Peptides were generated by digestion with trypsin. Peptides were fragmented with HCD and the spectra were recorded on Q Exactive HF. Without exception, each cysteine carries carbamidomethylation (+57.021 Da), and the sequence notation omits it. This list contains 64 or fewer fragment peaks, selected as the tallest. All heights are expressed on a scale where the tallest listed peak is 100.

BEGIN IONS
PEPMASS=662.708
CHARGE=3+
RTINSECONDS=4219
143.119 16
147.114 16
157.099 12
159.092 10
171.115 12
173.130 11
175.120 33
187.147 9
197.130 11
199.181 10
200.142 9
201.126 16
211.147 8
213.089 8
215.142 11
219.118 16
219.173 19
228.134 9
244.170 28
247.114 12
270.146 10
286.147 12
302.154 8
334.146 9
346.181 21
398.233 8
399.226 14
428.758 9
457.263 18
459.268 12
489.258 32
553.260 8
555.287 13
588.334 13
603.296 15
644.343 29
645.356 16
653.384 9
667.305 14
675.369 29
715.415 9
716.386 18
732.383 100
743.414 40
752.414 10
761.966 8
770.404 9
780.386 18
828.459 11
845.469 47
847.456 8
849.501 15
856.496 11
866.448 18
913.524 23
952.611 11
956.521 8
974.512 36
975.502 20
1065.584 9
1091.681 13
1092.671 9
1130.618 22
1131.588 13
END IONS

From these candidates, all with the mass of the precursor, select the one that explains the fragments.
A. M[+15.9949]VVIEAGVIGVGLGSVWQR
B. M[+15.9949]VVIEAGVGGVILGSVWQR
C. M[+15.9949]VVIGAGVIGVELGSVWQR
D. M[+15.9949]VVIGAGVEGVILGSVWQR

C, M[+15.9949]VVIGAGVIGVELGSVWQR.

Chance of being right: 0.99
Explained peaks: 175.120: y1, 489.258: y3, 588.334: y4, 675.369: y5, 732.383: y6, 845.469: y7, 974.512: y8, 1130.618: y10, 247.114: b2, 346.181: b3, 459.268: b4, 644.343: b7, 743.414: b8, 856.496: b9, 913.524: b10, 286.147: y2-NH3, 219.118: a2, 143.119: int(IG-CO), 157.099: int(GV), 171.115: int(IG), 228.134: int(AGV), 399.226: int(IGVE), 159.092: immonium W